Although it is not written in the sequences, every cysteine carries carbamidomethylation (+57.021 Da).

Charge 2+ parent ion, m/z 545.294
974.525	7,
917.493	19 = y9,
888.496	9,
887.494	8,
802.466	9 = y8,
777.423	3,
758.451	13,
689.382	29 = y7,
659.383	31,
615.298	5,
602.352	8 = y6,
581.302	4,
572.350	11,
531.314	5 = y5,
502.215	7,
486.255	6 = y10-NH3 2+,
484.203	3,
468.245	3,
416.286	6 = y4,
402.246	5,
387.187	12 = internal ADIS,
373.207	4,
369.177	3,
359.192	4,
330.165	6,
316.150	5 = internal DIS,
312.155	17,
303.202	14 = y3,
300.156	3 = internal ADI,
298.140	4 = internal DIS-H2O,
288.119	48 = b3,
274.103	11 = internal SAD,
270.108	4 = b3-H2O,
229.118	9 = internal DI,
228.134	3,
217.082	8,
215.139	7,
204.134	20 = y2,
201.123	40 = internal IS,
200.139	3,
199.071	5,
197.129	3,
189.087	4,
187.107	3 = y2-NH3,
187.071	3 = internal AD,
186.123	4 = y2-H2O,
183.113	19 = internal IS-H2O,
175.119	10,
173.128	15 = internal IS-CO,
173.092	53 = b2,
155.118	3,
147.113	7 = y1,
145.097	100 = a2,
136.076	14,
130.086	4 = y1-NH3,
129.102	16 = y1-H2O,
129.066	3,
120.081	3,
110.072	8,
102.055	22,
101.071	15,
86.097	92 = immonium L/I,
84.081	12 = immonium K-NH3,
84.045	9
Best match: TADISADLVGK
Confidence in the match: near certain, 99%
Chemical formula: C46H80N12O18 | Monoisotopic mass: 1088.5714 Da | Intensity explained: 69% | Backbone bonds with an ion: 9 of 10 | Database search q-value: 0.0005

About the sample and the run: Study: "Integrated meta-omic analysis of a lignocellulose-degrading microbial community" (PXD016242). Sample conditions: organism: SEM1b microbial consortium (Ruminiclostridium thermocellum, Coprothermobacter proteolyticus, Methanothermobacter thermautotrophicus and others); material: cells from culture; medium: spruce cellulose medium; time: 23 h. Peptides were produced with trypsin as the protease. Spectra were recorded on Q Exactive using HCD fragmentation.